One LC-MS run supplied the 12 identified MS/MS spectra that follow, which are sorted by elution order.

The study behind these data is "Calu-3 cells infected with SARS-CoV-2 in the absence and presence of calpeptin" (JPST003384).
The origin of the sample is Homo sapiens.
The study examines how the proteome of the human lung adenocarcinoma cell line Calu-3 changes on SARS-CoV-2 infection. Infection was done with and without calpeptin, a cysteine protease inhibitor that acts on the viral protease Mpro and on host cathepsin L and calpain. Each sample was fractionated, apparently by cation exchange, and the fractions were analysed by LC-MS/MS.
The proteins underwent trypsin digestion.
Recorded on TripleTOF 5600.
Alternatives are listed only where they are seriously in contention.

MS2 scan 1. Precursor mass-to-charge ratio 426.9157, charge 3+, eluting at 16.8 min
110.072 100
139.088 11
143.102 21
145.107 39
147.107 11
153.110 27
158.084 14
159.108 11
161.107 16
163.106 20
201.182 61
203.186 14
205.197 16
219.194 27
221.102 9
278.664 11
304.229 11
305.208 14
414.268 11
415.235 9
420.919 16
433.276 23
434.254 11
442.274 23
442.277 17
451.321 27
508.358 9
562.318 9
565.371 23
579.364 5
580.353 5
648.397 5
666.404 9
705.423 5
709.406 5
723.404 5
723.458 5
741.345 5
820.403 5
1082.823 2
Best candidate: (+304.21)-HNGTGGK(+304.21)
Assignment confidence: almost certain
Modifications: an iTRAQ 8-plex tag on the N-terminus and an iTRAQ 8-plex tag on K7
Error: -3.8 ppm
Observed mass: 1277.725 Da
Assignments:
110.072 100 imm H
139.088 11 none
143.102 21 none
145.107 39 none
147.107 11 none
153.110 27 none
158.084 14 none
159.108 11 none
161.107 16 none
163.106 20 none
201.182 61 none
203.186 14 none
205.197 16 none
219.194 27 none
221.102 9 none
278.664 11 b2++
304.229 11 none
305.208 14 none
414.268 11 none
415.235 9 none
420.919 16 precursor-H2O+++
433.276 23 none
434.254 11 none
442.274 23 b1
442.277 17 none
451.321 27 y1
508.358 9 none
562.318 9 none
565.371 23 y3
579.364 5 none
580.353 5 none
648.397 5 y4-H2O
666.404 9 y4
705.423 5 y5-H2O
709.406 5 none
723.404 5 none
723.458 5 none
741.345 5 none
820.403 5 none
1082.823 2 none

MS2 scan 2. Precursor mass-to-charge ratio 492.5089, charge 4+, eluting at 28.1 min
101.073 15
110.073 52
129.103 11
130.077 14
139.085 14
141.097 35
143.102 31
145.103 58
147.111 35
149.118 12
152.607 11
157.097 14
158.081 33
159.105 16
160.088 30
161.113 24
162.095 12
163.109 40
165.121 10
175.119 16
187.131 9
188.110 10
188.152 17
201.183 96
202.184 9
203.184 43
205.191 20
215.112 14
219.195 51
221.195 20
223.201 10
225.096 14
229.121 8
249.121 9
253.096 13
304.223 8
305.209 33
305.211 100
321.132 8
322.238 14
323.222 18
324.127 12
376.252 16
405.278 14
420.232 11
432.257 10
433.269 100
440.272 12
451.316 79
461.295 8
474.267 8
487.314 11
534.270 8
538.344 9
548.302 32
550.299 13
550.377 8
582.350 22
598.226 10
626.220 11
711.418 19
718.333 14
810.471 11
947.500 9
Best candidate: (+304.21)-QVDGDNSHVEMK(+304.21)
Assignment confidence: almost certain
Modifications: an iTRAQ 8-plex tag on the N-terminus and an iTRAQ 8-plex tag on K12
Error: +1.3 ppm
Protein: Transferrin receptor protein 1 (TFRC, P02786)
Observed mass: 1966.006 Da
Assignments:
101.073 15 none
110.073 52 imm H
129.103 11 none
130.077 14 none
139.085 14 none
141.097 35 none
143.102 31 none
145.103 58 none
147.111 35 none
149.118 12 none
152.607 11 none
157.097 14 none
158.081 33 none
159.105 16 none
160.088 30 none
161.113 24 none
162.095 12 none
163.109 40 none
165.121 10 none
175.119 16 none
187.131 9 none
188.110 10 none
188.152 17 none
201.183 96 none
202.184 9 none
203.184 43 none
205.191 20 none
215.112 14 none
219.195 51 none
221.195 20 none
223.201 10 none
225.096 14 none
229.121 8 none
249.121 9 none
253.096 13 none
304.223 8 none
305.209 33 none
305.211 100 intact tag
321.132 8 none
322.238 14 none
323.222 18 none
324.127 12 none
376.252 16 none
405.278 14 a1
420.232 11 none
432.257 10 none
433.269 100 b1
440.272 12 none
451.316 79 y1
461.295 8 none
474.267 8 y5++
487.314 11 none
534.270 8 none
538.344 9 none
548.302 32 none
550.299 13 none
550.377 8 none
582.350 22 y2
598.226 10 none
626.220 11 none
711.418 19 none
718.333 14 y10++
810.471 11 y4
947.500 9 none

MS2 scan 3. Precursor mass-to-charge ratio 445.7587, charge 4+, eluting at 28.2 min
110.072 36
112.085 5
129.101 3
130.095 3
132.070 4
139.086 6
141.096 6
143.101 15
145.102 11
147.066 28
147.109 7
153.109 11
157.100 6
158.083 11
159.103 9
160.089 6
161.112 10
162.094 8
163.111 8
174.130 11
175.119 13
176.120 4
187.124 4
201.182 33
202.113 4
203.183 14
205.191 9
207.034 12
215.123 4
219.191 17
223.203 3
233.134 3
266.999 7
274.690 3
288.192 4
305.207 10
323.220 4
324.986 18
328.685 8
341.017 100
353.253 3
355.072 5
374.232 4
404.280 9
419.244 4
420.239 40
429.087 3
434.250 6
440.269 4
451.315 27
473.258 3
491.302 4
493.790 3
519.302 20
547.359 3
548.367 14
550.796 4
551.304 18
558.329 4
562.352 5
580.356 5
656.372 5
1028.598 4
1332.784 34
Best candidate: (+304.21)-NRVPSAGDVEK(+304.21)
Assignment confidence: highly likely
Modifications: an iTRAQ 8-plex tag on the N-terminus and an iTRAQ 8-plex tag on K11
Error: -2.4 ppm
Protein: Mitochondrial import receptor subunit TOM34 (TOMM34, Q15785)
Observed mass: 1779.006 Da
Assignments:
110.072 36 none
112.085 5 none
129.101 3 none
130.095 3 none
132.070 4 none
139.086 6 none
141.096 6 none
143.101 15 none
145.102 11 none
147.066 28 none
147.109 7 none
153.109 11 none
157.100 6 none
158.083 11 none
159.103 9 none
160.089 6 none
161.112 10 none
162.094 8 none
163.111 8 none
174.130 11 none
175.119 13 none
176.120 4 none
187.124 4 none
201.182 33 none
202.113 4 none
203.183 14 none
205.191 9 none
207.034 12 none
215.123 4 none
219.191 17 none
223.203 3 none
233.134 3 none
266.999 7 none
274.690 3 none
288.192 4 none
305.207 10 none
323.220 4 none
324.986 18 none
328.685 8 none
341.017 100 none
353.253 3 none
355.072 5 none
374.232 4 none
404.280 9 none
419.244 4 none
420.239 40 none
429.087 3 none
434.250 6 none
440.269 4 none
451.315 27 y1
473.258 3 none
491.302 4 none
493.790 3 b7++
519.302 20 none
547.359 3 a2
548.367 14 none
550.796 4 none
551.304 18 b8++
558.329 4 b2-NH3
562.352 5 y2-H2O
580.356 5 y2
656.372 5 none
1028.598 4 none
1332.784 34 none

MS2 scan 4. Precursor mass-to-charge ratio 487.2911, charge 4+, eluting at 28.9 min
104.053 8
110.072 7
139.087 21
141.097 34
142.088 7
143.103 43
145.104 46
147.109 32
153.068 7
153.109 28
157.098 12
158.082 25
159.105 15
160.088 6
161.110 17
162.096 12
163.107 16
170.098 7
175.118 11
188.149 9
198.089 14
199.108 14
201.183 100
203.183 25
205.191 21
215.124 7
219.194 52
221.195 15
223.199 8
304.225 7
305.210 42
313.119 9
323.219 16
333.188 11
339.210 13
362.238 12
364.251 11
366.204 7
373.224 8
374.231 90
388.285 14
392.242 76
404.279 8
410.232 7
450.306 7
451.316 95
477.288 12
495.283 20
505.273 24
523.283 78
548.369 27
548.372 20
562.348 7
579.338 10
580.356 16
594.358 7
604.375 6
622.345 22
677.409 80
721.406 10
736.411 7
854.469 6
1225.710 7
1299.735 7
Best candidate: (+304.21)-SMVNTK(+304.21)PEK(+304.21)
Assignment confidence: highly likely
Modifications: an iTRAQ 8-plex tag on the N-terminus, an iTRAQ 8-plex tag on K6 and an iTRAQ 8-plex tag on K9
Error: -4.2 ppm
Observed mass: 1945.135 Da
Assignments:
104.053 8 imm M
110.072 7 none
139.087 21 none
141.097 34 none
142.088 7 none
143.103 43 none
145.104 46 none
147.109 32 none
153.068 7 none
153.109 28 none
157.098 12 none
158.082 25 none
159.105 15 none
160.088 6 none
161.110 17 none
162.096 12 none
163.107 16 none
170.098 7 none
175.118 11 none
188.149 9 none
198.089 14 none
199.108 14 none
201.183 100 none
203.183 25 none
205.191 21 none
215.124 7 none
219.194 52 none
221.195 15 none
223.199 8 none
304.225 7 none
305.210 42 intact tag
313.119 9 none
323.219 16 none
333.188 11 none
339.210 13 y3++
362.238 12 none
364.251 11 a1
366.204 7 none
373.224 8 none
374.231 90 none
388.285 14 none
392.242 76 b1
404.279 8 none
410.232 7 none
450.306 7 none
451.316 95 y1
477.288 12 none
495.283 20 a2
505.273 24 b2-H2O
523.283 78 b2
548.369 27 none
548.372 20 none
562.348 7 y2-H2O
579.338 10 none
580.356 16 y2
594.358 7 a3
604.375 6 none
622.345 22 b3
677.409 80 y3
721.406 10 none
736.411 7 none
854.469 6 none
1225.710 7 none
1299.735 7 none

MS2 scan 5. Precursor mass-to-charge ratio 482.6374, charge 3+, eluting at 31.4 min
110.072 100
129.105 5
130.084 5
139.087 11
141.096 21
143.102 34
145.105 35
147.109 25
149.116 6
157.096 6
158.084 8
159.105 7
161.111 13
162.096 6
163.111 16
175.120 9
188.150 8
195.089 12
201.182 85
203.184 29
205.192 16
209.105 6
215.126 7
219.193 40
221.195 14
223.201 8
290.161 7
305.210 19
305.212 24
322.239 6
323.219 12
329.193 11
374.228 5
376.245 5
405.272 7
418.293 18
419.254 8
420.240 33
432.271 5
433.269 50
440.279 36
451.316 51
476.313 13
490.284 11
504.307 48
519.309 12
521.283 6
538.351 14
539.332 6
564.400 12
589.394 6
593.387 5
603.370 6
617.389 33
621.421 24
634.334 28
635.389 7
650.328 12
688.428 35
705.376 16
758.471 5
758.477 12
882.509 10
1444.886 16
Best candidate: (+304.21)-QALAHGLK(+304.21)
Assignment confidence: almost certain
Modifications: an iTRAQ 8-plex tag on the N-terminus and an iTRAQ 8-plex tag on K8
Error: -5.0 ppm
Protein: Aconitate hydratase, mitochondrial (ACO2, Q99798)
Observed mass: 1444.890 Da
Assignments:
110.072 100 imm H
129.105 5 none
130.084 5 none
139.087 11 none
141.096 21 none
143.102 34 none
145.105 35 none
147.109 25 none
149.116 6 none
157.096 6 none
158.084 8 none
159.105 7 none
161.111 13 none
162.096 6 none
163.111 16 none
175.120 9 none
188.150 8 none
195.089 12 none
201.182 85 none
203.184 29 none
205.192 16 none
209.105 6 none
215.126 7 none
219.193 40 none
221.195 14 none
223.201 8 none
290.161 7 none
305.210 19 none
305.212 24 intact tag
322.239 6 none
323.219 12 none
329.193 11 none
374.228 5 none
376.245 5 none
405.272 7 a1
418.293 18 none
419.254 8 none
420.240 33 none
432.271 5 none
433.269 50 b1
440.279 36 none
451.316 51 y1
476.313 13 a2
490.284 11 none
504.307 48 b2
519.309 12 none
521.283 6 none
538.351 14 none
539.332 6 none
564.400 12 y2
589.394 6 a3
593.387 5 none
603.370 6 none
617.389 33 b3
621.421 24 y3
634.334 28 none
635.389 7 none
650.328 12 none
688.428 35 b4
705.376 16 none
758.471 5 none
758.477 12 y4
882.509 10 b6
1444.886 16 none

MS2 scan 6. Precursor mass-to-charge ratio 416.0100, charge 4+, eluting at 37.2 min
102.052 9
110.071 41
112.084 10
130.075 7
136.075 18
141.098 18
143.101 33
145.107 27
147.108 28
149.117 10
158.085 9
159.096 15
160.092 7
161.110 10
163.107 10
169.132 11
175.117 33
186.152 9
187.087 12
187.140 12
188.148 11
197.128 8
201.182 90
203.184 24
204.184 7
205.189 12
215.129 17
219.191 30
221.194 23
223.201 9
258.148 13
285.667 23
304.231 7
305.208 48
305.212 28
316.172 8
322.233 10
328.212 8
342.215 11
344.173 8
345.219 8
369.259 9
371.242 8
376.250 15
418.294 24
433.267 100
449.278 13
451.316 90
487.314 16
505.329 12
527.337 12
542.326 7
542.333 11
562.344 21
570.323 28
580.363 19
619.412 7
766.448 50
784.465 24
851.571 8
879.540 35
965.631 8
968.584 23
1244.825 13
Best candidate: (+304.21)-QHITLALEK(+304.21)
Assignment confidence: almost certain
Modifications: an iTRAQ 8-plex tag on the N-terminus and an iTRAQ 8-plex tag on K9
Error: -1.5 ppm
Protein: MICOS complex subunit MIC60 (IMMT, Q16891)
Observed mass: 1660.011 Da
Assignments:
102.052 9 none
110.071 41 imm H
112.084 10 none
130.075 7 none
136.075 18 none
141.098 18 none
143.101 33 none
145.107 27 none
147.108 28 none
149.117 10 none
158.085 9 none
159.096 15 none
160.092 7 none
161.110 10 none
163.107 10 none
169.132 11 none
175.117 33 none
186.152 9 none
187.087 12 none
187.140 12 none
188.148 11 none
197.128 8 none
201.182 90 none
203.184 24 none
204.184 7 none
205.189 12 none
215.129 17 none
219.191 30 none
221.194 23 none
223.201 9 none
258.148 13 none
285.667 23 b2++
304.231 7 none
305.208 48 none
305.212 28 intact tag
316.172 8 none
322.233 10 none
328.212 8 none
342.215 11 b3++
344.173 8 none
345.219 8 none
369.259 9 none
371.242 8 none
376.250 15 none
418.294 24 none
433.267 100 b1
449.278 13 b5++
451.316 90 y1
487.314 16 none
505.329 12 none
527.337 12 none
542.326 7 none
542.333 11 a2
562.344 21 y2-H2O
570.323 28 b2
580.363 19 y2
619.412 7 none
766.448 50 b4-H2O
784.465 24 b4
851.571 8 none
879.540 35 b5-H2O
965.631 8 none
968.584 23 b6
1244.825 13 none

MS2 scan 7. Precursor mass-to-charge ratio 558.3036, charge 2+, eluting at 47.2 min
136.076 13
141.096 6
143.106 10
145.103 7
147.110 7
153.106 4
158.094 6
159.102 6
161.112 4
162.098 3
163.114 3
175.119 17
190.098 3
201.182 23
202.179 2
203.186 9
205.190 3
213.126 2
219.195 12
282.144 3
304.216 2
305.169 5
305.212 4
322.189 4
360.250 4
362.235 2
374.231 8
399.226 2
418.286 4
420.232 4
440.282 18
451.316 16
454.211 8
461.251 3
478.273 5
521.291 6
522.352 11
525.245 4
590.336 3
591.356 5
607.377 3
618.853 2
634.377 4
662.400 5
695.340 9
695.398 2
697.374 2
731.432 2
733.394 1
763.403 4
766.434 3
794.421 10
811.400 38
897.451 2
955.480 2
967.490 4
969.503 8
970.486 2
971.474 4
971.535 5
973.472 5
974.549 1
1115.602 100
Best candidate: (+304.21)-C(+45.99)ALGVFR
Assignment confidence: almost certain
Modifications: an iTRAQ 8-plex tag on the N-terminus and methylthio (MMTS) blocking on C1
Error: -0.7 ppm
Protein: 26S proteasome non-ATPase regulatory subunit 2 (PSMD2, Q13200)
Observed mass: 1114.593 Da
Assignments:
136.076 13 none
141.096 6 none
143.106 10 none
145.103 7 none
147.110 7 none
153.106 4 none
158.094 6 y1-NH3
159.102 6 none
161.112 4 none
162.098 3 none
163.114 3 none
175.119 17 y1
190.098 3 none
201.182 23 none
202.179 2 none
203.186 9 none
205.190 3 none
213.126 2 none
219.195 12 none
282.144 3 none
304.216 2 none
305.169 5 none
305.212 4 intact tag
322.189 4 y2
360.250 4 none
362.235 2 none
374.231 8 none
399.226 2 none
418.286 4 none
420.232 4 none
440.282 18 none
451.316 16 none
454.211 8 b1
461.251 3 y4-NH3
478.273 5 y4
521.291 6 none
522.352 11 none
525.245 4 b2
590.336 3 none
591.356 5 y5
607.377 3 none
618.853 2 none
634.377 4 none
662.400 5 y6
695.340 9 b4
695.398 2 none
697.374 2 none
731.432 2 none
733.394 1 none
763.403 4 none
766.434 3 none
794.421 10 b5
811.400 38 none
897.451 2 none
955.480 2 none
967.490 4 none
969.503 8 none
970.486 2 none
971.474 4 none
971.535 5 none
973.472 5 none
974.549 1 none
1115.602 100 precursor

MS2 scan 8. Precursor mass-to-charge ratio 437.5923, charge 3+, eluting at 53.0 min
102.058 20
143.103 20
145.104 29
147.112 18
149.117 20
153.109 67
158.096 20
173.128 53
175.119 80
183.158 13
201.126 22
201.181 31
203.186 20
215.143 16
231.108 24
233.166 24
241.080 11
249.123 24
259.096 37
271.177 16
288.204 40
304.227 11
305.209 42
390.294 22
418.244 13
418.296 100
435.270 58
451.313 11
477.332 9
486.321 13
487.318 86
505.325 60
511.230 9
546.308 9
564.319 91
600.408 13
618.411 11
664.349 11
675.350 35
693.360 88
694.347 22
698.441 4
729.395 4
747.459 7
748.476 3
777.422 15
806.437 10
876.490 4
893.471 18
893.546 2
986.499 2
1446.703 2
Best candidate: (+304.21)-LSLEEFIR
Assignment confidence: almost certain
Modifications: an iTRAQ 8-plex tag on the N-terminus
Error: +0.2 ppm
Observed mass: 1309.755 Da
Assignments:
102.058 20 none
143.103 20 none
145.104 29 none
147.112 18 none
149.117 20 none
153.109 67 none
158.096 20 none
173.128 53 none
175.119 80 y1
183.158 13 none
201.126 22 none
201.181 31 none
203.186 20 none
215.143 16 none
231.108 24 none
233.166 24 none
241.080 11 none
249.123 24 none
259.096 37 none
271.177 16 y2-NH3
288.204 40 y2
304.227 11 none
305.209 42 none
390.294 22 a1
418.244 13 y3-NH3
418.296 100 b1
435.270 58 y3
451.313 11 none
477.332 9 a2
486.321 13 none
487.318 86 b2-H2O
505.325 60 b2
511.230 9 none
546.308 9 y4-H2O
564.319 91 y4
600.408 13 b3-H2O
618.411 11 b3
664.349 11 none
675.350 35 y5-H2O
693.360 88 y5
694.347 22 none
698.441 4 none
729.395 4 none
747.459 7 b4
748.476 3 none
777.422 15 none
806.437 10 y6
876.490 4 b5
893.471 18 y7
893.546 2 none
986.499 2 none
1446.703 2 none

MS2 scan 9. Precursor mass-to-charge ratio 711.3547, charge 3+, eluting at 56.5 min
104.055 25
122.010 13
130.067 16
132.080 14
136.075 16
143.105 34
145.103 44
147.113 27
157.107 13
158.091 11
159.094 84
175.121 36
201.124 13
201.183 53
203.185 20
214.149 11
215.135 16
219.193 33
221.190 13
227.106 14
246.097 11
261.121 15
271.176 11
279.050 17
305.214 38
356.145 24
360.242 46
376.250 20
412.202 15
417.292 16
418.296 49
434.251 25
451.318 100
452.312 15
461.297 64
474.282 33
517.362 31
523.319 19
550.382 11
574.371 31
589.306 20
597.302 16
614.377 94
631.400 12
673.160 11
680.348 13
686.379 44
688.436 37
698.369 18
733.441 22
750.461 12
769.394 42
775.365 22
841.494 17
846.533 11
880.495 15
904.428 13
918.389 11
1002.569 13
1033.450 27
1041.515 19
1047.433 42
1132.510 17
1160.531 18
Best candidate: (+304.21)-EYTAC(+45.99)ELMNIYK(+304.21)
Assignment confidence: highly likely
Modifications: an iTRAQ 8-plex tag on the N-terminus, methylthio (MMTS) blocking on C5 and an iTRAQ 8-plex tag on K12
Error: -8.9 ppm
Protein: Phenylalanine--tRNA ligase beta subunit (FARSB, Q9NSD9)
Observed mass: 2131.042 Da
Assignments:
104.055 25 imm M
122.010 13 none
130.067 16 none
132.080 14 none
136.075 16 imm Y
143.105 34 none
145.103 44 none
147.113 27 none
157.107 13 none
158.091 11 none
159.094 84 none
175.121 36 none
201.124 13 none
201.183 53 none
203.185 20 none
214.149 11 none
215.135 16 none
219.193 33 none
221.190 13 none
227.106 14 none
246.097 11 none
261.121 15 none
271.176 11 none
279.050 17 none
305.214 38 none
356.145 24 none
360.242 46 none
376.250 20 none
412.202 15 none
417.292 16 none
418.296 49 none
434.251 25 b1
451.318 100 y1
452.312 15 none
461.297 64 none
474.282 33 none
517.362 31 none
523.319 19 none
550.382 11 none
574.371 31 none
589.306 20 none
597.302 16 b2
614.377 94 y2
631.400 12 none
673.160 11 none
680.348 13 b3-H2O
686.379 44 none
688.436 37 none
698.369 18 b3
733.441 22 none
750.461 12 none
769.394 42 b4
775.365 22 none
841.494 17 y4
846.533 11 none
880.495 15 none
904.428 13 none
918.389 11 b5
1002.569 13 none
1033.450 27 none
1041.515 19 none
1047.433 42 b6
1132.510 17 none
1160.531 18 b7

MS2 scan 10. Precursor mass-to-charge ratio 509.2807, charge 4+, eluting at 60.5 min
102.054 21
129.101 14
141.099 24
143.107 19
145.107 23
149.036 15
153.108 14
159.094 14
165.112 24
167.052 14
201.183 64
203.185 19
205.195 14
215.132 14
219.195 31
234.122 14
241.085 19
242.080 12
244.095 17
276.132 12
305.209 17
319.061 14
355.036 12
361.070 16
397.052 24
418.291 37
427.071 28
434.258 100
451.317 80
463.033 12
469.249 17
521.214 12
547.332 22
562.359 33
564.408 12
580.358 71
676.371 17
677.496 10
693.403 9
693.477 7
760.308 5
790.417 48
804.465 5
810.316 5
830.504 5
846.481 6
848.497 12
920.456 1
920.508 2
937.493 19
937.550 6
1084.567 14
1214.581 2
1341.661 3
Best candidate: (+304.21)-ELENFFQELEK(+304.21)
Assignment confidence: almost certain
Modifications: an iTRAQ 8-plex tag on the N-terminus and an iTRAQ 8-plex tag on K11
Error: +0.3 ppm
Protein: Calretinin (CALB2, P22676)
Observed mass: 2033.094 Da
Assignments:
102.054 21 imm E
129.101 14 none
141.099 24 none
143.107 19 none
145.107 23 none
149.036 15 none
153.108 14 none
159.094 14 none
165.112 24 none
167.052 14 none
201.183 64 none
203.185 19 none
205.195 14 none
215.132 14 none
219.195 31 none
234.122 14 none
241.085 19 none
242.080 12 none
244.095 17 none
276.132 12 none
305.209 17 none
319.061 14 none
355.036 12 none
361.070 16 none
397.052 24 none
418.291 37 none
427.071 28 none
434.258 100 b1
451.317 80 y1
463.033 12 none
469.249 17 none
521.214 12 none
547.332 22 b2
562.359 33 y2-H2O
564.408 12 none
580.358 71 y2
676.371 17 b3
677.496 10 none
693.403 9 none
693.477 7 none
760.308 5 none
790.417 48 b4
804.465 5 y4-H2O
810.316 5 none
830.504 5 none
846.481 6 none
848.497 12 none
920.456 1 b5-NH3
920.508 2 none
937.493 19 b5
937.550 6 none
1084.567 14 b6
1214.581 2 none
1341.661 3 b8

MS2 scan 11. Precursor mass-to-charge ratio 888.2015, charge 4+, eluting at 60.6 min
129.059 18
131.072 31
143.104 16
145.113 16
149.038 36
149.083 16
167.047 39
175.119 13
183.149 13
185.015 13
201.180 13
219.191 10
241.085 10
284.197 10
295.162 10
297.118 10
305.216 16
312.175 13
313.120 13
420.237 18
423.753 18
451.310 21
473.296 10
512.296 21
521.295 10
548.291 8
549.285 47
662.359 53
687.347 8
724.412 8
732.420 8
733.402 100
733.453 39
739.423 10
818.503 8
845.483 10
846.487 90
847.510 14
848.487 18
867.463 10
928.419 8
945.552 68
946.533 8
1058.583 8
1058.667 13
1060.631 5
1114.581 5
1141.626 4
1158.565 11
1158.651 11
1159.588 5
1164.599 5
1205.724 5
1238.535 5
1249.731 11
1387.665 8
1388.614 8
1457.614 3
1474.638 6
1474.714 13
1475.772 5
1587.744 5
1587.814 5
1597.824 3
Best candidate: (+304.21)-DEIALVLFGTDGTDNPLSGGDQYQNITVHR
Assignment confidence: almost certain
Modifications: an iTRAQ 8-plex tag on the N-terminus
Error: +2.2 ppm
Protein: X-ray repair cross-complementing protein 5 (XRCC5, P13010)
Observed mass: 3548.777 Da
Assignments:
129.059 18 none
131.072 31 none
143.104 16 none
145.113 16 none
149.038 36 none
149.083 16 none
167.047 39 none
175.119 13 y1
183.149 13 none
185.015 13 none
201.180 13 none
219.191 10 none
241.085 10 none
284.197 10 internal ALV
295.162 10 none
297.118 10 none
305.216 16 none
312.175 13 y2
313.120 13 none
420.237 18 b1
423.753 18 none
451.310 21 none
473.296 10 none
512.296 21 y4
521.295 10 a2
548.291 8 none
549.285 47 b2
662.359 53 b3
687.347 8 none
724.412 8 none
732.420 8 none
733.402 100 b4
733.453 39 none
739.423 10 y6
818.503 8 none
845.483 10 none
846.487 90 b5
847.510 14 none
848.487 18 none
867.463 10 y7
928.419 8 none
945.552 68 b6
946.533 8 none
1058.583 8 none
1058.667 13 none
1060.631 5 none
1114.581 5 none
1141.626 4 none
1158.565 11 none
1158.651 11 none
1159.588 5 none
1164.599 5 none
1205.724 5 b8
1238.535 5 none
1249.731 11 none
1387.665 8 y12
1388.614 8 none
1457.614 3 none
1474.638 6 none
1474.714 13 y13
1475.772 5 none
1587.744 5 none
1587.814 5 y14
1597.824 3 none

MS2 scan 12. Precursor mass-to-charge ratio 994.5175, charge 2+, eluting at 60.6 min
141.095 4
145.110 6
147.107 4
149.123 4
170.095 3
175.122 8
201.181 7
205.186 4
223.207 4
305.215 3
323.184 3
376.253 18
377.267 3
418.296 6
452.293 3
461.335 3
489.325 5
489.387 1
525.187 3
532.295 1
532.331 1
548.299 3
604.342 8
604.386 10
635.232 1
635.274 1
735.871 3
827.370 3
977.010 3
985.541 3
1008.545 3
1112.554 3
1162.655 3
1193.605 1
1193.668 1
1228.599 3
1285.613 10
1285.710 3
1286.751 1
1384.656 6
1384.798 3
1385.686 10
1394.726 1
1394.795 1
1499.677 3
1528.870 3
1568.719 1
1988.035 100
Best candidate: (+304.21)-ALDVGSGSGILTAC(+45.99)FAR
Assignment confidence: highly likely
Modifications: an iTRAQ 8-plex tag on the N-terminus and methylthio (MMTS) blocking on C14
Error: +1.5 ppm
Protein: Protein-L-isoaspartate(D-aspartate) O-methyltransferase (PCMT1, P22061)
Observed mass: 1987.020 Da
Assignments:
141.095 4 none
145.110 6 none
147.107 4 none
149.123 4 none
170.095 3 none
175.122 8 y1
201.181 7 none
205.186 4 none
223.207 4 none
305.215 3 intact tag
323.184 3 none
376.253 18 b1
377.267 3 none
418.296 6 none
452.293 3 none
461.335 3 a2
489.325 5 b2
489.387 1 none
525.187 3 y4-NH3
532.295 1 none
532.331 1 none
548.299 3 none
604.342 8 none
604.386 10 none
635.232 1 none
635.274 1 none
735.871 3 none
827.370 3 none
977.010 3 none
985.541 3 none
1008.545 3 none
1112.554 3 none
1162.655 3 none
1193.605 1 none
1193.668 1 none
1228.599 3 y12
1285.613 10 y13
1285.710 3 none
1286.751 1 none
1384.656 6 y14
1384.798 3 none
1385.686 10 none
1394.726 1 none
1394.795 1 none
1499.677 3 y15
1528.870 3 none
1568.719 1 none
1988.035 100 precursor